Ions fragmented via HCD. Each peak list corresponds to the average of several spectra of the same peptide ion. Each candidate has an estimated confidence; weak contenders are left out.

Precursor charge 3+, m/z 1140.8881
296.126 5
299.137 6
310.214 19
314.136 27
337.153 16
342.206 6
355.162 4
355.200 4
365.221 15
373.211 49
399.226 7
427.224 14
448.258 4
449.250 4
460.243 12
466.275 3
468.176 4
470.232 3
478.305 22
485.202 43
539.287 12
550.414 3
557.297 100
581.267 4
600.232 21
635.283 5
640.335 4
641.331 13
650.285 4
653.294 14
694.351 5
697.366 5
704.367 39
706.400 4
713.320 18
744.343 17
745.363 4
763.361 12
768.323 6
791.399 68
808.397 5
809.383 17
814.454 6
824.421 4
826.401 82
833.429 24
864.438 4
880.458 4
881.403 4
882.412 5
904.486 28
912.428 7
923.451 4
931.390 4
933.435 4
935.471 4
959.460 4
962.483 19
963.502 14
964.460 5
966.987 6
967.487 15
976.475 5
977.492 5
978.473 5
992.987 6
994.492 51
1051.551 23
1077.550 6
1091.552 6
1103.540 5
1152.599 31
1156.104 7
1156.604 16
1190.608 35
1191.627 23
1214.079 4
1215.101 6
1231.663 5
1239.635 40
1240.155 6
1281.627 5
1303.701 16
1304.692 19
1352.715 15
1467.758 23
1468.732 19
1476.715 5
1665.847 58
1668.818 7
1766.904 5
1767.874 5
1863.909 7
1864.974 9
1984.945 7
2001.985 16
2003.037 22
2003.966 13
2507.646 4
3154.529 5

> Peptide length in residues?
It has 32 residues.

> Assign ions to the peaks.
- int(PTD-H2O), 296.126
- int(PNS), 299.137
- int(PVL), 310.214
- int(PTD), 314.136
- b3+, 342.206
- int(GEPA), 355.162
- y3-H2O+, 355.200
- int(PAPV), 365.221
- y3+, 373.211
- int(PTDL), 427.224
- int(LSTF), 449.250
- y4+, 460.243
- int(PAPVL), 478.305
- int(PNSGE), 485.202
- y5-H2O+, 539.287
- y5+, 557.297
- b6+, 640.335
- b7+, 697.366
- y6+, 704.367
- y7+, 791.399
- b8-H2O+, 808.397
- b8-NH3+, 809.383
- y15-H2O++, 824.421
- b8+, 826.401
- y15++, 833.429
- y8+, 904.486
- b9+, 923.451
- y18-H3PO4++, 966.987
- b10-H2O+, 976.475
- b10-H2O+ M+1, 977.492
- b10+, 994.492
- y9+, 1051.551
- b11+, 1091.552
- y10+, 1152.599
- b12+, 1190.608
- b12+ M+1, 1191.627
- y11+, 1239.635
- b13+, 1303.701
- b13+ M+1, 1304.692
- y12+, 1352.715
- y13+, 1467.758
- y15+, 1665.847
- y16+, 1766.904

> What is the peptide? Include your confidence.
ILDPNSGEPAPVLSS(ph)PTPTDLSTFLSFPSPEK
Confidence: 0.90
Not ruled out: none

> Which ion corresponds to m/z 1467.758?
m/z 1467.758: y13+, the last 13 residues (DLSTFLSFPSPEK), charge 1+.

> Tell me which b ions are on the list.
b3, b6, b7, b8, b9, b10, b11, b12 and b13.

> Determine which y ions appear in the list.
y3, y4, y5, y6, y7, y8, y9, y10, y11, y12, y13, y15 and y16.